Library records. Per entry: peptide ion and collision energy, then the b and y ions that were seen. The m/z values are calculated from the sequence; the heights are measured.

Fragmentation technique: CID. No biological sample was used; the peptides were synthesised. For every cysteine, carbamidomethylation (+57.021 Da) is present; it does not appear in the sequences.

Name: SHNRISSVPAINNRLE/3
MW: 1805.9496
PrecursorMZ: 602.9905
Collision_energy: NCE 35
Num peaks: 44
209.126 1 y3^2+
225.098 2 b2
248.125 1 b4^2+
261.145 1 y2
266.148 1 y4^2+
304.667 1 b5^2+
323.169 1 y5^2+
339.141 2 b3
348.183 3 b6^2+
379.711 1 y6^2+
391.699 9 b7^2+
415.230 1 y7^2+
417.246 4 y3
441.233 47 b8^2+
463.756 100 y8^2+
489.759 13 b9^2+
495.242 3 b4
513.291 4 y9^2+
525.278 15 b10^2+
531.289 9 y4
556.807 3 y10^2+
581.820 18 b11^2+
608.326 1 b5
638.841 3 b12^2+
645.331 22 y5
695.358 1 b6
695.863 3 b13^2+
734.915 3 y13^2+
758.416 17 y6
773.914 4 b14^2+
782.390 4 b7
791.937 15 y14^2+
829.453 10 y7
830.456 18 b15^2+
860.466 1 y15^2+
881.459 65 b8
926.505 57 y8
978.512 1 b9
1025.574 1 y9
1049.549 2 b10
1112.606 1 y10
1162.633 1 b11
1199.638 1 y11
1312.722 1 y12

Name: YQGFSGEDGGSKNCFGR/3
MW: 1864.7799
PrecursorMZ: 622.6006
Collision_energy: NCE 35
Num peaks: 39
190.108 1 y3^2+
232.140 1 y2
270.123 1 y4^2+
292.129 11 b2
327.145 1 y5^2+
349.151 2 b3
379.209 1 y3
391.192 1 y6^2+
434.708 1 y7^2+
491.730 3 y9^2+
496.219 1 b4
539.240 1 y4
549.243 4 y10^2+
583.251 1 b5
613.765 5 y11^2+
640.273 1 b6
642.275 5 y12^2+
653.282 1 y5
664.281 1 b13^2+
685.791 13 y13^2+
744.296 1 b14^2+
759.326 5 y14^2+
769.315 1 b7
781.377 1 y6
787.836 100 y15^2+
817.831 1 b15^2+
846.341 1 b16^2+
851.866 3 y16^2+
868.409 1 y7
884.342 1 b8
925.431 1 y8
941.364 1 b9
982.452 1 y9
998.385 1 b10
1085.417 1 b11
1097.479 1 y10
1213.512 1 b12
1283.543 1 y12
1370.575 1 y13

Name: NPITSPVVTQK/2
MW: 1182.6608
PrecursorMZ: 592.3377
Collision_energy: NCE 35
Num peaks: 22
212.103 5 b2
275.171 1 y2
325.187 29 b3
336.208 1 y6^2+
376.219 16 y3
379.724 2 y7^2+
426.235 15 b4
430.248 1 y8^2+
475.287 7 y4
486.790 8 y9^2+
513.267 5 b5
535.316 33 y10^2+
610.320 1 b6
671.409 54 y6
709.388 3 b7
758.441 62 y7
808.456 9 b8
859.488 100 y8
909.504 2 b9
972.572 14 y9
1037.563 3 b10
1069.625 1 y10

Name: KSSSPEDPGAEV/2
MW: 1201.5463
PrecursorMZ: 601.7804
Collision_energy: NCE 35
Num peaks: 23
216.134 1 b2
247.129 7 y2
303.166 1 b3
318.166 1 y3
366.164 1 b7^2+
375.187 1 y4
390.198 16 b4
472.240 63 y5
478.720 10 b10^2+
487.251 1 b5
543.241 100 b11^2+
587.267 10 y6
616.294 10 b6
716.310 1 y7
731.321 81 b7
813.362 21 y8
828.373 3 b8
885.395 5 b9
900.395 2 y9
956.432 55 b10
987.427 1 y10
1074.459 1 y11
1085.475 12 b11

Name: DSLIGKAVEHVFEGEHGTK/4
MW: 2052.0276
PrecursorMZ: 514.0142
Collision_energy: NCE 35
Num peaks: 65
147.113 1 y1
153.095 1 y3^2+
191.099 1 y5^3+
203.066 14 b2
210.106 1 y6^3+
221.624 8 y4^2+
248.160 3 y2
253.121 4 y7^3+
286.145 6 y5^2+
302.143 1 y8^3+
305.182 11 y3
314.656 32 y6^2+
316.150 29 b3
335.166 2 y9^3+
343.198 2 b7^2+
379.177 5 y7^2+
380.853 39 y10^3+
392.732 2 b8^2+
423.867 13 y11^3+
429.234 15 b4
432.903 1 b12^3+
442.241 19 y4
452.712 51 y8^2+
456.890 11 y12^3+
457.253 11 b9^2+
480.569 19 y13^3+
486.256 66 b5
494.924 40 b14^3+
502.246 37 y9^2+
523.267 13 y14^3+
525.783 22 b10^2+
570.775 21 y10^2+
571.283 22 y5
575.317 20 b11^2+
579.969 100 y16^3+
583.625 17 b16^3+
614.351 10 b6
617.664 75 y17^3+
628.305 33 y6
635.297 24 y11^2+
636.315 15 b18^3+
646.674 20 y18^3+
684.831 14 y12^2+
685.388 23 b7
713.372 24 b13^2+
720.349 62 y13^2+
741.883 6 b14^2+
757.348 18 y7
784.397 11 y14^2+
784.456 11 b8
806.404 12 b15^2+
812.908 17 y15^2+
869.450 4 y16^2+
874.934 2 b16^2+
903.444 1 b17^2+
904.416 32 y8
913.499 9 b9
969.508 1 y18^2+
1003.484 6 y9
1050.558 1 b10
1140.543 1 y10
1149.626 1 b11
1269.586 1 y11
1296.695 1 b12
1439.691 1 y13